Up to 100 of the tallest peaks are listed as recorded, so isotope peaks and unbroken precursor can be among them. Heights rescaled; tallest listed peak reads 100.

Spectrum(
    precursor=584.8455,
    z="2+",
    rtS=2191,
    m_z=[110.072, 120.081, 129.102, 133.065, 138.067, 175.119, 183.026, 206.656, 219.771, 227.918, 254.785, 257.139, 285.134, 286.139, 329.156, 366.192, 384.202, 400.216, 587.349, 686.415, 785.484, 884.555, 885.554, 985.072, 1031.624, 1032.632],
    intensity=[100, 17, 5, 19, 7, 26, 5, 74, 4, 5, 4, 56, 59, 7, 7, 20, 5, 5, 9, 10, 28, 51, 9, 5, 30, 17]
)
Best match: HFVVVAVLER, 0.99
Modified residues: none | Elemental formula: C55H89N15O13 | Precursor mass error: +0.0 ppm | Explained intensity: 77% | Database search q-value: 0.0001 | Protein match: Small ribosomal subunit protein uS17 (rps17, Q8U008) | Location: 99-108 | Protein's organism: Pyrococcus furiosus | Observed mass: 1167.676 Da | Residues whose order the peaks leave open: A6-E9
Peak labels: 175.119 y1 | 587.349 y5 | 686.415 y6 | 785.484 y7 | 884.555 y8 | 1031.624 y9 | 285.134 b2 | 384.202 b3 | 400.216 y3-17 | 366.192 b3-18 | 257.139 a2 | 110.072 Imm-H | 120.081 Imm-F | 286.139 b2 isotope | 885.554 y8 isotope | 1032.632 y9 isotope

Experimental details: Sample source (organism): Pyrococcus furiosus. Recorded for this sample: material: His-tag affinity eluate from cell lysate; genotype: His-tagged rpoD (RNA polymerase subunit D); treatment: pulldown bait: His-tagged RNA polymerase; time: 12 hours growth; medium: half-strength SME with yeast extract, peptone, pyruvate; setting: 95 °C, anaerobic. Digested with trypsin. For these measurements the instrument was Q Exactive HF.